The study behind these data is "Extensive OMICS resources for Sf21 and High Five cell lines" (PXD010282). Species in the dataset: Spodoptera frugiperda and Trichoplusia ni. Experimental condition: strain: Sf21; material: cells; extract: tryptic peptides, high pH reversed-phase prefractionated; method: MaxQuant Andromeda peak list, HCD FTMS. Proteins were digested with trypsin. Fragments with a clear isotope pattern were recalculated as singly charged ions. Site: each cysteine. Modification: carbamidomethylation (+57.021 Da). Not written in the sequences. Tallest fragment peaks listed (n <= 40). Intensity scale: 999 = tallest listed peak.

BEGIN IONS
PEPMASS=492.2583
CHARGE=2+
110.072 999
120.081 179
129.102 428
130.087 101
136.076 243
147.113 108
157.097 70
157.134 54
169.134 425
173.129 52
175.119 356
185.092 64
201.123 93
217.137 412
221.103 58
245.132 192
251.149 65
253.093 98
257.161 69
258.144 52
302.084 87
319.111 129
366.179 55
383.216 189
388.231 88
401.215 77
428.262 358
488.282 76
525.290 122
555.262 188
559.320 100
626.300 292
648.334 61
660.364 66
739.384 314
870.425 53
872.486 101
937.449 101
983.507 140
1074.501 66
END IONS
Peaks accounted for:
175.12 y1
383.22 y3
555.26 y5
626.30 y6
739.38 y7
870.43 y8
245.13 b2
217.14 a2
983.51 precursor
110.07 imm H
Shortlist:
#1 LMLAGDAHR - 0.99
Modified residues: none | Elemental formula: C41H70N14O12S | Theoretical neutral mass: 982.5018 Da | Precursor error: +0.2 ppm | Share of listed intensity explained: 46% | Bond coverage: 6 of 8 | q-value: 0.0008 | Measured neutral mass: 982.502 Da | Order taken from the database: G5-D6, A7-H8